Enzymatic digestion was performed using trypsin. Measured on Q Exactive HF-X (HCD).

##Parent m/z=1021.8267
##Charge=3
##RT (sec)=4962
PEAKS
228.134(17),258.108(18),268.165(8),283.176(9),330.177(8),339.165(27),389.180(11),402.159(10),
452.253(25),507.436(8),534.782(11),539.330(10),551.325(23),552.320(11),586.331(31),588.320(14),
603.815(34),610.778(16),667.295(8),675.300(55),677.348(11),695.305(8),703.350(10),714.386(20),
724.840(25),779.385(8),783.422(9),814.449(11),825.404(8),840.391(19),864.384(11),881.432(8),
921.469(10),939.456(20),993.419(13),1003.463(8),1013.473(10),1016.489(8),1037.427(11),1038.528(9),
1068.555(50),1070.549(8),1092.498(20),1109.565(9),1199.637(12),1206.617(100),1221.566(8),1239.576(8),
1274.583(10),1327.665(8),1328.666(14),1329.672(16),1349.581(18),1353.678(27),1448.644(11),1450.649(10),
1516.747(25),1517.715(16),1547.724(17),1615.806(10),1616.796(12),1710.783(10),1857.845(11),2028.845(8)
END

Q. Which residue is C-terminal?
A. Arginine, symbol R.

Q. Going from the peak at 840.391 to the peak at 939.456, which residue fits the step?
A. With a residue mass of 99.068, valine (V) matches the gap of 99.065.

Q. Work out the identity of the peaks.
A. 228.134 = internal VQ, 258.108 = internal QE, 268.165 = internal PAV, 588.320 = y5, 603.815 = y11++, 610.778 = b10++, 675.300 = b11++, 677.348 = y12++, 703.350 = y6, 724.840 = b12++, 840.391 = y7, 864.384 = b7, 921.469 = y8-H2O, 939.456 = y8, 993.419 = b8, 1013.473 = b17++, 1038.528 = y9, 1092.498 = b9, 1109.565 = y10, 1206.617 = y11, 1239.576 = y21++, 1349.581 = b11, 1353.678 = y12, 1448.644 = b12, 1516.747 = y13, 1547.724 = b13, 1615.806 = y14, 1616.796 = y14 isotope, 1710.783 = b14, 1857.845 = b15

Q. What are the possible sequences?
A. NSDRLYDEVQEVVYFPAVVHDNLGER - confident

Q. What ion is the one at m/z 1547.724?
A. The ion at m/z 1547.724 is b13, corresponding to the first 13 residues (NSDRLYDEVQEVV), charge 1+.